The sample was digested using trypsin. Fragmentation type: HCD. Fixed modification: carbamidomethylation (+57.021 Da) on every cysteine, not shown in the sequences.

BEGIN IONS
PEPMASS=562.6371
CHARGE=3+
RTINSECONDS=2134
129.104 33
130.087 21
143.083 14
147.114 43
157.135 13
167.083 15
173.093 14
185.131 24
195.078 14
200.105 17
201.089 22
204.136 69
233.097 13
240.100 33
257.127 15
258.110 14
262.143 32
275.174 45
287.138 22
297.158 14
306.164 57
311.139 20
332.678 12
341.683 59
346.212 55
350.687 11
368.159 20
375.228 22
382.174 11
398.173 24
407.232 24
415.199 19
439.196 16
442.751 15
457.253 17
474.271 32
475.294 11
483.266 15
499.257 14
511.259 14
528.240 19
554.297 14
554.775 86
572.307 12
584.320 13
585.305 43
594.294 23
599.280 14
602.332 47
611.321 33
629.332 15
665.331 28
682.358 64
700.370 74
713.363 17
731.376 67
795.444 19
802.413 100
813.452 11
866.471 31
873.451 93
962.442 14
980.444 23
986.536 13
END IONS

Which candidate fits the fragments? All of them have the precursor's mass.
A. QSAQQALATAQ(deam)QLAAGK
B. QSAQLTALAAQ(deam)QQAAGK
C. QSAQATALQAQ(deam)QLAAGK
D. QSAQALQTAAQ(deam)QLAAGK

QSAQLTALAAQ(deam)QQAAGK, choice B.

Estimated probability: 99%
Peak annotations: y8 at 802.413, y9 at 873.451, b7 at 700.370, y2 at 204.136, y7 at 731.376, b7-H2O at 682.358, y4 at 346.212, y6 at 602.332, y3 at 275.174, y1 at 147.114, y6-NH3 at 585.305, y1-H2O at 129.104, b6-H2O at 611.321, y5 at 474.271, b4-NH3 at 398.173, int AL at 185.131, b3 at 287.138, int AQ(deam) at 201.089, y1-NH3 at 130.087, b8-H2O at 795.444, b4 at 415.199, int AQ at 200.105, b6 at 629.332, int QQ at 257.127, int AA at 143.083, int TA at 173.093, int Q(deam)Q at 258.110, b5-NH3 at 511.259, int AL-CO at 157.135, y10 at 986.536, b8 at 813.452